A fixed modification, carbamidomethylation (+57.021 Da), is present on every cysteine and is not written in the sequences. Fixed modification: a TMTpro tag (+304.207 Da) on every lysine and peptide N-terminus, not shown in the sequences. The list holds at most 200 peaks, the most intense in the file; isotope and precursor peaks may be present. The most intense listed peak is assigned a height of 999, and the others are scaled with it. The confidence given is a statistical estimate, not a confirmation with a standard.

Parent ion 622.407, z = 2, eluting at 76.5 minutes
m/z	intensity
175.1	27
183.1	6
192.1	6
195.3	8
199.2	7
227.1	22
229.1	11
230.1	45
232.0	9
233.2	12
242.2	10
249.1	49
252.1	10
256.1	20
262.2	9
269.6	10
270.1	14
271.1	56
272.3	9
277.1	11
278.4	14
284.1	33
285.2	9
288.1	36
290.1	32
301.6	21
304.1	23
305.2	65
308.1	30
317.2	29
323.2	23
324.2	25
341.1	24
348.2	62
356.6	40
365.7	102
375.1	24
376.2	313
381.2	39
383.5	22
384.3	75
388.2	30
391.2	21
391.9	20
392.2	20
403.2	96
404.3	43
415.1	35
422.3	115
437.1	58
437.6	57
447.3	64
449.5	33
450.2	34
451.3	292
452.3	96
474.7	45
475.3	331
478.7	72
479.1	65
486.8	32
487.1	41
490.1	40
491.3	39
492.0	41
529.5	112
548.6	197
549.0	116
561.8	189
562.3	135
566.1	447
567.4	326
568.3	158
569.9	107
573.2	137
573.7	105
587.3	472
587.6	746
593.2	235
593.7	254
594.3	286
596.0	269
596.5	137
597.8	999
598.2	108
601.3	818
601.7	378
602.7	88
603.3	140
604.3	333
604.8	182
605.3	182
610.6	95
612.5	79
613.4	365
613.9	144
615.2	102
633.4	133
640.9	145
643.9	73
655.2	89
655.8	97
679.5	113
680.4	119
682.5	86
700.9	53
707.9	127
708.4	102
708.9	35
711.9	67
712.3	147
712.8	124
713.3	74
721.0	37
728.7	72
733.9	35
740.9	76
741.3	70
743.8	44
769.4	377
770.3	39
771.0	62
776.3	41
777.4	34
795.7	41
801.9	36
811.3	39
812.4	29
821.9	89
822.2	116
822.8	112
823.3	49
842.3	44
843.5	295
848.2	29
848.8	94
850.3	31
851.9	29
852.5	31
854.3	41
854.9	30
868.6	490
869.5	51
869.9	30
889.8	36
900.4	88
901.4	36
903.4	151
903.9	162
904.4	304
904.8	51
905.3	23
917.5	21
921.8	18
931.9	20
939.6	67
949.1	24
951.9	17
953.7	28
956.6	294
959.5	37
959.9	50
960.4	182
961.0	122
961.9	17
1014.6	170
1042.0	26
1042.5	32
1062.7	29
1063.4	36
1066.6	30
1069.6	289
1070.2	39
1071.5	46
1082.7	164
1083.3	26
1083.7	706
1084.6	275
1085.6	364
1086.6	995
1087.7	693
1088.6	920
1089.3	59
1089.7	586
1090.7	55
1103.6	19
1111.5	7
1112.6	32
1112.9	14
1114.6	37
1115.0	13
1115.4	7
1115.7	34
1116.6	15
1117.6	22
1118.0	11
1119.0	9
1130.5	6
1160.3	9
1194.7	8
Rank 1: AVSAPLLLR - 0.90
Calculated mass: 1242.7984 Da
Intensity explained: 16%
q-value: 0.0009
From protein: Transcriptional regulator, TetR family (KY5_5937c, A0A291QHN7)
Residues: 169-177
Protein's organism: Streptomyces formicae
Precursor neutral mass: 1242.799 Da
Annotation: y(1) (175.1) | y(2) (288.1) | y(6) (682.5) | y(7) (769.4) | y(8) (868.6) | b(1) (376.2) | b(2) (475.3) | b(3) (562.3) | b(4) (633.4) | b(6) (843.5) | b(7) (956.6) | b(8) (1069.6) | y(2)-NH3 (271.1) | y(3)-NH3 (384.3) | y(5)-NH3 (594.3) | a(1) (348.2) | a(2) (447.3) | precursor-H2O++ (613.4) | y(7) 13C (770.3) | y(8) 13C (869.5)

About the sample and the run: The analysed material came from Streptomyces formicae. Proteolysis was carried out with trypsin. Data were collected with CID fragmentation on Orbitrap Eclipse. Low-resolution MS/MS; allow 0.5 m/z on fragment masses.